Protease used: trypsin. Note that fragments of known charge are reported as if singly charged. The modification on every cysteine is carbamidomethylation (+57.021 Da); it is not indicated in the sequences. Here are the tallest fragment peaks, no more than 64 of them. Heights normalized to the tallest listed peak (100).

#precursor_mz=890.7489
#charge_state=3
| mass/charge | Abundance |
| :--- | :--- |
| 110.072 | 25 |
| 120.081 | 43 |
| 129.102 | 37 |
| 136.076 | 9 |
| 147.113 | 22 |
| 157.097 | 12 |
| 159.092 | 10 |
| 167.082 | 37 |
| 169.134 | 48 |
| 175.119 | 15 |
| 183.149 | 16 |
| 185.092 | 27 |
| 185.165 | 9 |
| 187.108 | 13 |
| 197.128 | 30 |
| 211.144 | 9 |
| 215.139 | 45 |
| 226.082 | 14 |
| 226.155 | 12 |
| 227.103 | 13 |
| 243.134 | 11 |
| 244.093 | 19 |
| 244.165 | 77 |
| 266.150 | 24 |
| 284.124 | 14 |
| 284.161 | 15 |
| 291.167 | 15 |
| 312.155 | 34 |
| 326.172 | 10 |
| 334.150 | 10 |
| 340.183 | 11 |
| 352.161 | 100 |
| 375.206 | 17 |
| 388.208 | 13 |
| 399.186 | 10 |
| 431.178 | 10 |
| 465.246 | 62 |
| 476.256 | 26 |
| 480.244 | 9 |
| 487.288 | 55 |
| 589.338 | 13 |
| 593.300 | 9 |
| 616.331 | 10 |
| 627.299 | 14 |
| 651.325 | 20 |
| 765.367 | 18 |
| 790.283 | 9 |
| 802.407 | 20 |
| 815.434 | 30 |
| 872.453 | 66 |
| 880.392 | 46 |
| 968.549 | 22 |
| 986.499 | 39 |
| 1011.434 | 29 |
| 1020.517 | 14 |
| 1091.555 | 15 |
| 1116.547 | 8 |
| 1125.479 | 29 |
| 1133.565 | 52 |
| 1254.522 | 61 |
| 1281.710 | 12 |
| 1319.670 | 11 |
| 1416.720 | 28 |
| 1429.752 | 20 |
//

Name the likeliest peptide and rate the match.
  DVHIWNDMNEPSVFNGPEITMPK (confidence 85%)
  DVHLWNDMNEPSVFNGPEITMPK (confidence 10%)
The sequence fits with Ile and with Leu.

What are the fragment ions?
Imm-H 110.072; Imm-F 120.081; y1-H2O 129.102; y1 147.113; int. PS-CO 157.097; Imm-W 159.092; int. PS-H2O 167.082; int. PS 185.092; a2 187.108; int. IT-H2O 197.128; int. IT 215.139; int. NE-H2O 226.082; y2-H2O 226.155; int. EP 227.103; int. EI 243.134; int. NE 244.093; y2 244.165; int. PSV-H2O 266.150; int. GPE 284.124; int. PSV 284.161; b3-H2O 334.150; b3 352.161; y3 375.206; b4 465.246; y4 476.256; y5 589.338; b5 651.325; b6 765.367; y7 815.434; y8 872.453; b7 880.392; y9 986.499; b8 1011.434; y10-NH3 1116.547; b9 1125.479; y10 1133.565; b10 1254.522; y12 1319.670; y13 1416.720

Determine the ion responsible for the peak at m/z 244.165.
That peak, m/z 244.165, is y2: the last 2 residues (PK), charge 1+.

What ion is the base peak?
m/z 352.161 is due to b3, that is, the first 3 residues (DVH), charge 1+.

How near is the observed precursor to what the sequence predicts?
Computed m/z 890.7491, giving -0.2 ppm error.

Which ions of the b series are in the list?
b3, b4, b5, b6, b7, b8, b9 and b10.